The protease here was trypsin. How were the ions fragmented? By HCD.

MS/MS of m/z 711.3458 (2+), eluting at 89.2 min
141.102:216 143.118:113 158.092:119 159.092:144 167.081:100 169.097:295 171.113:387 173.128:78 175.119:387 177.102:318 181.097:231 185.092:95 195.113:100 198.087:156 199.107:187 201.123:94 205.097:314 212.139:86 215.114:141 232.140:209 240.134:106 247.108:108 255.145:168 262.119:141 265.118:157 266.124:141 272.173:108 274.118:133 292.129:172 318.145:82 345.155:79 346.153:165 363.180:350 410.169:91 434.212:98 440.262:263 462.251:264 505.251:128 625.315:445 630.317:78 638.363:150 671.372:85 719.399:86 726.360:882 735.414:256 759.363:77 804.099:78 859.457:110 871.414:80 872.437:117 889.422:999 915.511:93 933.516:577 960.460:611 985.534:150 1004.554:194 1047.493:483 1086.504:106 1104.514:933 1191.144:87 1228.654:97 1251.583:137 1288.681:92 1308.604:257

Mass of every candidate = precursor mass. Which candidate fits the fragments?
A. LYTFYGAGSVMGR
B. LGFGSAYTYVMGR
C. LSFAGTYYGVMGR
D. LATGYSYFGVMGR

LGFGSAYTYVMGR (B).

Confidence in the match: 0.99
Assignments:
175.119,y1
232.140,y2
363.180,y3
462.251,y4
625.315,y5
726.360,y6
889.422,y7
1047.493,y9
1104.514,y10
1251.583,y11
1308.604,y12
171.113,b2
158.092,y1-NH3
215.114,y2-NH3
346.153,y3-NH3
871.414,y7-H2O
1086.504,y10-H2O
143.118,a2
177.102,internal GF-CO
205.097,internal GF
247.108,internal YT-H2O
262.119,internal GFG
265.118,internal YT
274.118,internal FGS-H2O
292.129,internal FGS